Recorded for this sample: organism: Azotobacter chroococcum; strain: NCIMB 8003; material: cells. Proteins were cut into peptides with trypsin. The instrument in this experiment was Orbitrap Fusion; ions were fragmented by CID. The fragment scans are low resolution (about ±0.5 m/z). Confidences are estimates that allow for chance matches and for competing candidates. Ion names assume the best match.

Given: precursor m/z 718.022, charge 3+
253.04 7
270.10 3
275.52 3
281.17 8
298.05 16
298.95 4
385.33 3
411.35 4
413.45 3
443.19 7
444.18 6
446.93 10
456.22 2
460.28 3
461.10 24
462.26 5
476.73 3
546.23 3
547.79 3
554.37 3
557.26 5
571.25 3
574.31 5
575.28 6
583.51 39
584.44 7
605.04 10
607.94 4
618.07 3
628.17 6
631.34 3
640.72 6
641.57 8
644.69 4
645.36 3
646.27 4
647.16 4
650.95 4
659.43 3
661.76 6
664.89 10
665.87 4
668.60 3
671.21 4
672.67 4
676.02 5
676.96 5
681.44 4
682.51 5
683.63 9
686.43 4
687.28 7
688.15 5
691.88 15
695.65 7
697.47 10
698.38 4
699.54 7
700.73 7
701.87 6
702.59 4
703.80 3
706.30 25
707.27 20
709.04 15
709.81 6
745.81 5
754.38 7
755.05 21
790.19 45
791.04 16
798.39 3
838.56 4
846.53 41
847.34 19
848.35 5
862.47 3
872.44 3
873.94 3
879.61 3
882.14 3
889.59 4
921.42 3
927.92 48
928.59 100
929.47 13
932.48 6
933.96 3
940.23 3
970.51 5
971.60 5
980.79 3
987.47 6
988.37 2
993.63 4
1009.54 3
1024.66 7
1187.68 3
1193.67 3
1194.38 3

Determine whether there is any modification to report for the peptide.
Yes, modified as follows: carbamidomethylation on C1.

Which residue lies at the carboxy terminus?
That is arginine (R).

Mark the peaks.
927.92 [y16++], 790.19 [y14++], 846.53 [y15++], 583.51 [y10++], 461.10 [b3], 298.05 [b2], 664.89 [y17+++], 697.47 [y12++], 446.93 [y7++], 987.47 [b8], 462.26 [b3 isotope], 460.28 [y4], 872.44 [b7], 645.36 [b5], 270.10 [a2], 988.37 [b8 isotope]

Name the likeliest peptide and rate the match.
C(cam)HYLANIDGSEFRELTAR
Certainty: very high

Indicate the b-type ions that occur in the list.
b2, b3, b5, b7 and b8.

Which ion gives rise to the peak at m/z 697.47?
The peak at m/z 697.47 is y12++: the last 12 residues (IDGSEFRELTAR), charge 2+.